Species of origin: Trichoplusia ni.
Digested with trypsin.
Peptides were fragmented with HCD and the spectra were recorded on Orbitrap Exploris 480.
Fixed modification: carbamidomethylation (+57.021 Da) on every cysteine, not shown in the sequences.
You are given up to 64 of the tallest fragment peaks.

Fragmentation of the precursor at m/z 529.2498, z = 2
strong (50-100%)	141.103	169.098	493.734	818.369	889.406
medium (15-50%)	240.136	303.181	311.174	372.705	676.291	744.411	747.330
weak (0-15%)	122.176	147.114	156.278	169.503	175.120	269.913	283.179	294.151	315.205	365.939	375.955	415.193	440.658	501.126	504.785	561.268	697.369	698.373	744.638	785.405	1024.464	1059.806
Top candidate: APAAADEEQR
Confidence: confident
Not ruled out: n/a
Mods: none
Elemental formula: C42H68N14O18
Monoisotopic mass: 1056.4836 Da
Mass error: +1.4 ppm
Backbone bonds with an ion: 8 of 9
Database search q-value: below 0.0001
Matched peaks: 141.103 a2, 169.098 b2, 175.120 y1, 240.136 b3, 283.179 a4, 303.181 y2, 311.174 b4, 415.193 y3-NH3, 493.734 y9(2+), 561.268 y4, 676.291 y5, 747.330 y6, 818.369 y7, 889.406 y8